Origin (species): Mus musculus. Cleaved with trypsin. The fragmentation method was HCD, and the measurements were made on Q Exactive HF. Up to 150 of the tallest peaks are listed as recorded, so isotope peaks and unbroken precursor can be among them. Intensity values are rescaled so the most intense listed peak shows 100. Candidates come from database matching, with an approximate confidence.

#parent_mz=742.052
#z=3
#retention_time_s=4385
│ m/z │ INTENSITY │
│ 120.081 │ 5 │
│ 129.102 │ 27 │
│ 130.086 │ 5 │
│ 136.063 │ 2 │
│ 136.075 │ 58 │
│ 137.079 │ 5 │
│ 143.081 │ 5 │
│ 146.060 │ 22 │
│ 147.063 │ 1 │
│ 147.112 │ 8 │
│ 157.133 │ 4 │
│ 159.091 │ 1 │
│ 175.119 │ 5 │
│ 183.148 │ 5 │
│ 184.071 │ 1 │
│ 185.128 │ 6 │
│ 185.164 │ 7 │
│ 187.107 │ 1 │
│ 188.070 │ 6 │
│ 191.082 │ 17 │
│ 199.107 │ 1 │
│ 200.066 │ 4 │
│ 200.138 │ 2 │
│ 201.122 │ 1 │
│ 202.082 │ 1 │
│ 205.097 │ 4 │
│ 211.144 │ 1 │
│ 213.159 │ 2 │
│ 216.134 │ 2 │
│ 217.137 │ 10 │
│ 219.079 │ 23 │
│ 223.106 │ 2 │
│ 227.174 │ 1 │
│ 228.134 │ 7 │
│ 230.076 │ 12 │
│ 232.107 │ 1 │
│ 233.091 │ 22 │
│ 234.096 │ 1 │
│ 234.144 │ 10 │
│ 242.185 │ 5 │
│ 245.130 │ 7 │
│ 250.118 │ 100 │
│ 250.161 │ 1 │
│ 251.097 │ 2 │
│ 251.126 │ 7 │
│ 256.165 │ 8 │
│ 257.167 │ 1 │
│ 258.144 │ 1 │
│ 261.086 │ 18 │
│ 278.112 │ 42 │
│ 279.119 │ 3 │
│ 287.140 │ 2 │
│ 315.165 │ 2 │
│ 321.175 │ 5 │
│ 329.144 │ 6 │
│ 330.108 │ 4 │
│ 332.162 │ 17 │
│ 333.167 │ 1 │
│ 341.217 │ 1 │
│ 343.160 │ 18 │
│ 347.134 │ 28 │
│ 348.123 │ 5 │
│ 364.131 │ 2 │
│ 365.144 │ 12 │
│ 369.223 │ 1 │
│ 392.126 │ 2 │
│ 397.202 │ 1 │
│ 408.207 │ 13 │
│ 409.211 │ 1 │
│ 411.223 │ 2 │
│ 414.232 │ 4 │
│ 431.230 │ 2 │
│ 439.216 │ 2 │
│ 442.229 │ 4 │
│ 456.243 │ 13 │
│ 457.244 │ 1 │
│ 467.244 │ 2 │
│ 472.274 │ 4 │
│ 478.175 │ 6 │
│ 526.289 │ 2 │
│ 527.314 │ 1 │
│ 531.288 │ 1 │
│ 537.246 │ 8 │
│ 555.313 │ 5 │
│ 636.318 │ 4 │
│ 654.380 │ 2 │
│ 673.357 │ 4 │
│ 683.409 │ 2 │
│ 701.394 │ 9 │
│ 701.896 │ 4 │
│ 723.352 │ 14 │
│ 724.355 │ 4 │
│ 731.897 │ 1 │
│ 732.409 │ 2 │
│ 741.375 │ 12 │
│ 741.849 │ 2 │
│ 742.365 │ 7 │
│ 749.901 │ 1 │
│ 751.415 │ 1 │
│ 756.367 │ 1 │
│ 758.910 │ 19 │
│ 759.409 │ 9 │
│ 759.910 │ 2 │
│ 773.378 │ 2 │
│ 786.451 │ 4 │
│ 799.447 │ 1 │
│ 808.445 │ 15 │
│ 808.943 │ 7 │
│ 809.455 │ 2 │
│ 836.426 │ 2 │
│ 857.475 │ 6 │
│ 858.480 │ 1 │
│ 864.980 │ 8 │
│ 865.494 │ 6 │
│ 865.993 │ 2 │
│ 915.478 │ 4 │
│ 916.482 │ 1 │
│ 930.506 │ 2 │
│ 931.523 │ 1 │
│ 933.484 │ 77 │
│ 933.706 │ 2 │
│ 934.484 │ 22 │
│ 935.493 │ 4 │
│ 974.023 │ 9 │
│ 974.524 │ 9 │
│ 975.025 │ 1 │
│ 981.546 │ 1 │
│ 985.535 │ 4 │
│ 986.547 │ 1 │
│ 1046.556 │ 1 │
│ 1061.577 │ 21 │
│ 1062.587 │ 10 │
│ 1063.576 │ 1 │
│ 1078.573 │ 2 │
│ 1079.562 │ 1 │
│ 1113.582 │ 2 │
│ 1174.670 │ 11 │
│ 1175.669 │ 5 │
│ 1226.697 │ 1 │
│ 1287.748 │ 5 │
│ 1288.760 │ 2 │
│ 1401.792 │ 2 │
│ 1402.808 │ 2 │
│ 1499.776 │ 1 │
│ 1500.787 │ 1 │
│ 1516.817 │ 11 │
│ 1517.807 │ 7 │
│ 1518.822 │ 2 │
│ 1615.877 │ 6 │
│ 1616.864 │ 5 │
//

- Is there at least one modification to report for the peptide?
  Yes. Present: deamidation on N7.

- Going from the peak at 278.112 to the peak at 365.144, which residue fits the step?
  Subtraction gives 87.032, which matches the residue mass of serine (S) (87.032).

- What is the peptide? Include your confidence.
  1. NYSMIVN[+0.9840]NLLKPISVESSSK (prob. 95%)

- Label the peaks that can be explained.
  147.112 (y1) | 234.144 (y2) | 321.175 (y3) | 408.207 (y4) | 537.246 (y5) | 636.318 (y6) | 723.352 (y7) | 836.426 (y8) | 933.484 (y9) | 467.244 (y9(2+)) | 1061.577 (y10) | 531.288 (y10(2+)) | 1174.670 (y11) | 1287.748 (y12) | 1401.792 (y13) | 701.394 (y13(2+)) | 1516.817 (y14) | 758.910 (y14(2+)) | 1615.877 (y15) | 808.445 (y15(2+)) | 864.980 (y16(2+)) | 930.506 (y17(2+)) | 974.023 (y18(2+)) | 278.112 (b2) | 365.144 (b3) | 129.102 (y1-18) | 130.086 (y1-17) | 216.134 (y2-18) | 915.478 (y9-18) | 1499.776 (y14-17) | 749.901 (y14-18(2+)) | 799.447 (y15-18(2+)) | 1046.556 (y19-18(2+)) | 261.086 (b2-17) | 347.134 (b3-18) | 478.175 (b4-18) | 250.118 (a2) | 183.148 (internal PI-28) | 185.164 (internal IV-28) | 187.107 (internal SV) | 191.082 (internal SM-28) | 200.138 (internal NL-28) | 201.122 (internal IS) | 202.082 (internal N[+0.9840]N-28) | 211.144 (internal PI) | 213.159 (internal IV) | 217.137 (internal MI-28) | 219.079 (internal SM) | 227.174 (internal LL) | 228.134 (internal NL) | 230.076 (internal N[+0.9840]N) | 242.185 (internal LK) | 245.130 (internal MI) | 329.144 (internal VN[+0.9840]N) | 332.162 (internal SMI) | 341.217 (internal NLL) | 343.160 (internal N[+0.9840]NL) | 431.230 (internal SMIV) | 442.229 (internal IVN[+0.9840]N) | 456.243 (internal N[+0.9840]NLL) | 526.289 (internal PISVE) | 136.075 (Y immonium) | 137.079 (Y immonium isotope) | 333.167 (internal SMI isotope) | 409.211 (y4 isotope) | 457.244 (internal N[+0.9840]NLL isotope) | 701.896 (y13(2+) isotope) | 724.355 (y7 isotope) | 759.409 (y14(2+) isotope) | 759.910 (y14(2+) 2nd isotope) | 808.943 (y15(2+) isotope) | 916.482 (y9-18 isotope) | 934.484 (y9 isotope) | 935.493 (y9 2nd isotope) | 974.524 (y18(2+) isotope) | 975.025 (y18(2+) 2nd isotope) | 1062.587 (y10 isotope) | 1175.669 (y11 isotope) | 1288.760 (y12 isotope) | 1500.787 (y14-17 isotope)

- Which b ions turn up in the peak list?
  b2 and b3.

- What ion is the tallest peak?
  m/z 250.118 is a2: the first 2 residues (NY), charge 1+, minus CO.